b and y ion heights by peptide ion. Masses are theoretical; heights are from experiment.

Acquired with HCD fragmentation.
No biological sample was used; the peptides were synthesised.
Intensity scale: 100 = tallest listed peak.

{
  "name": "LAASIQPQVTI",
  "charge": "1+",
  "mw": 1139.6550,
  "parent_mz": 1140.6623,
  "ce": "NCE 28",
  "data": [[185.128, 2, "b2"], [256.166, 3, "b3"], [332.218, 1, "y3"], [343.198, 9, "b4"], [456.282, 8, "b5"], [460.277, 2, "y4"], [557.329, 100, "y5"], [584.340, 16, "b6"], [681.393, 2, "b7"], [685.388, 11, "y6"], [809.452, 5, "b8"], [908.520, 10, "b9"], [1009.568, 2, "b10"]]
}

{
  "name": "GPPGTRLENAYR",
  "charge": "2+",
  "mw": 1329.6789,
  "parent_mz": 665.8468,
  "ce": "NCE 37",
  "data": [[155.081, 83, "b2"], [175.119, 100, "y1"], [252.134, 7, "b3"], [309.156, 6, "b4"], [338.182, 8, "y2"], [409.219, 11, "y3"], [410.203, 6, "b5"], [461.249, 4, "y7^2+"], [497.259, 4, "b10^2+"], [511.773, 6, "y8^2+"], [523.262, 31, "y4"], [540.283, 6, "y9^2+"], [566.305, 10, "b6"], [588.810, 14, "y10^2+"], [637.336, 21, "y11^2+"], [652.305, 13, "y5"], [765.389, 28, "y6"], [808.431, 17, "b8"], [922.474, 14, "b9"], [993.511, 25, "b10"], [1079.559, 4, "y9"], [1156.575, 21, "b11"], [1176.612, 11, "y10"]]
}

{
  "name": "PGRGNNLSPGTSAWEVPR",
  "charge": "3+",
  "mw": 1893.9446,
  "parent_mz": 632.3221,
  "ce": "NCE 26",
  "data": [[155.081, 3, "b2"], [175.119, 1, "y1"], [272.172, 10, "y2"], [298.649, 6, "b6^2+"], [343.685, 4, "y5^2+"], [355.191, 22, "b7^2+"], [371.240, 9, "y3"], [398.707, 48, "b8^2+"], [447.233, 6, "b9^2+"], [475.744, 4, "b10^2+"], [482.247, 2, "b5"], [500.283, 15, "y4"], [526.268, 7, "b11^2+"], [550.280, 100, "y10^2+"], [569.784, 6, "b12^2+"], [593.796, 12, "y11^2+"], [596.290, 20, "b6"], [605.302, 10, "b13^2+"], [686.362, 32, "y5"], [698.342, 3, "b14^2+"], [709.374, 17, "b7"], [757.399, 15, "y6"], [762.863, 6, "b15^2+"], [796.406, 66, "b8"], [812.397, 3, "b16^2+"], [844.431, 19, "y7"], [945.479, 9, "y8"], [950.480, 3, "b10"], [1002.500, 16, "y9"], [1051.528, 3, "b11"], [1099.553, 75, "y10"], [1186.585, 12, "y11"], [1209.597, 4, "b13"]]
}

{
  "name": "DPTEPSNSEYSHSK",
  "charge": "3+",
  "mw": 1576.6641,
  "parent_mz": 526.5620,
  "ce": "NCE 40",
  "data": [[147.113, 41, "y1"], [213.087, 59, "b2"], [229.622, 5, "y4^2+"], [234.145, 49, "y2"], [311.153, 11, "y5^2+"], [314.135, 34, "b3"], [371.204, 51, "y3"], [419.190, 9, "y7^2+"], [443.177, 29, "b4"], [458.236, 63, "y4"], [519.728, 4, "y9^2+"], [540.230, 4, "b5"], [568.254, 57, "y10^2+"], [621.299, 100, "y5"], [627.262, 7, "b6"], [741.305, 5, "b7"], [750.342, 30, "y6"], [837.374, 43, "y7"], [951.417, 23, "y8"], [1038.449, 34, "y9"], [1135.501, 12, "y10"]]
}

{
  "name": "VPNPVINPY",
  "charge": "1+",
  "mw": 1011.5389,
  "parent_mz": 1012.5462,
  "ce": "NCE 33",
  "data": [[197.128, 34, "b2"], [279.134, 38, "y2"], [311.171, 62, "b3"], [393.177, 16, "y3"], [408.224, 89, "b4"], [507.293, 100, "b5"], [620.377, 54, "b6"], [702.382, 23, "y6"], [734.420, 47, "b7"], [831.472, 3, "b8"], [913.478, 4, "y8"]]
}

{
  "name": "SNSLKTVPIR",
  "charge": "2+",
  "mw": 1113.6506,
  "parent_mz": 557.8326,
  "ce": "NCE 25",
  "data": [[175.119, 20, "y1"], [202.082, 22, "b2"], [289.114, 34, "b3"], [357.237, 8, "y6^2+"], [385.256, 44, "y3"], [402.198, 14, "b4"], [413.779, 7, "y7^2+"], [414.235, 1, "b8^2+"], [457.295, 50, "y8^2+"], [484.324, 22, "y4"], [514.317, 13, "y9^2+"], [530.293, 6, "b5"], [585.372, 100, "y5"], [631.341, 9, "b6"], [713.467, 56, "y6"], [730.409, 13, "b7"], [826.551, 13, "y7"], [913.583, 12, "y8"], [940.546, 7, "b9"]]
}

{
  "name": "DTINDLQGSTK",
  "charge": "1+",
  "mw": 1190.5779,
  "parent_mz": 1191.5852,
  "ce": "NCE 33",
  "data": [[147.113, 9, "y1"], [217.082, 17, "b2"], [248.160, 14, "y2"], [330.166, 13, "b3"], [335.193, 21, "y3"], [392.214, 100, "y4"], [444.209, 21, "b4"], [520.273, 74, "y5"], [559.236, 90, "b5"], [633.357, 86, "y6"], [672.320, 29, "b6"], [748.384, 37, "y7"], [800.378, 12, "b7"], [857.400, 19, "b8"], [862.427, 58, "y8"], [944.432, 4, "b9"], [975.511, 17, "y9"], [1076.558, 26, "y10"]]
}

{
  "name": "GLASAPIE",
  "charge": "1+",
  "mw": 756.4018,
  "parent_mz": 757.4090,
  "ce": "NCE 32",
  "data": [[148.060, 1, "y1"], [171.113, 5, "b2"], [242.150, 7, "b3"], [261.145, 11, "y2"], [329.182, 6, "b4"], [358.197, 100, "y3"], [400.219, 6, "b5"], [429.234, 11, "y4"], [497.272, 2, "b6"]]
}

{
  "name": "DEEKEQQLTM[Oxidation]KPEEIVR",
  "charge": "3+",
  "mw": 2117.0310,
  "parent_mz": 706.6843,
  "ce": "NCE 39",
  "data": [[175.119, 24, "y1"], [245.077, 23, "b2"], [274.187, 4, "y2"], [371.708, 7, "y6^2+"], [374.119, 5, "b3"], [380.161, 1, "b6^2+"], [387.271, 10, "y3"], [435.756, 3, "y7^2+"], [502.214, 2, "b4"], [516.314, 17, "y4"], [631.257, 7, "b5"], [645.357, 12, "y5"], [742.409, 100, "y6"], [759.316, 5, "b6"], [870.504, 14, "y7"], [887.374, 3, "b7"], [1017.540, 2, "y8"], [1118.587, 1, "y9"]]
}

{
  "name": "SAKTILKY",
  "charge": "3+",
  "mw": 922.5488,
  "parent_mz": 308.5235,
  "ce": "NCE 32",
  "data": [[159.076, 17, "b2"], [182.081, 27, "y1"], [287.171, 15, "b3"], [310.176, 100, "y2"], [383.247, 5, "y6^2+"], [388.219, 43, "b4"], [423.260, 35, "y3"], [501.303, 5, "b5"], [536.344, 4, "y4"], [637.392, 12, "y5"]]
}

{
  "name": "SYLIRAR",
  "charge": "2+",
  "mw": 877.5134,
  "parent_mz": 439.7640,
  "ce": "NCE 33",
  "data": [[175.119, 100, "y1"], [246.156, 26, "y2"], [251.103, 82, "b2"], [258.174, 6, "y4^2+"], [314.716, 23, "y5^2+"], [364.187, 23, "b3"], [396.248, 26, "y6^2+"], [402.257, 13, "y3"], [515.341, 19, "y4"], [628.425, 31, "y5"], [633.372, 23, "b5"], [704.409, 8, "b6"]]
}

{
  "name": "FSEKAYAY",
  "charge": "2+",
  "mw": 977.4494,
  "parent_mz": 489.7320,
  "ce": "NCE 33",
  "data": [[182.081, 100, "y1"], [235.108, 29, "b2"], [253.118, 25, "y2"], [364.150, 3, "b3"], [492.245, 13, "b4"], [563.282, 28, "b5"], [615.314, 11, "y5"], [726.346, 16, "b6"], [744.356, 11, "y6"], [797.383, 12, "b7"], [831.388, 20, "y7"]]
}

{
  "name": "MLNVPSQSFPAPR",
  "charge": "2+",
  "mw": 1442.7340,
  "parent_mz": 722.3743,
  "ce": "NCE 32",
  "data": [[245.132, 14, "b2"], [272.172, 2, "y2"], [359.175, 42, "b3"], [440.262, 8, "y4"], [458.243, 4, "b4"], [493.756, 7, "y9^2+"], [543.291, 1, "y10^2+"], [587.330, 2, "y5"], [674.362, 4, "y6"], [802.421, 2, "y7"], [889.453, 6, "y8"], [986.505, 100, "y9"], [1085.574, 5, "y10"], [1199.617, 8, "y11"]]
}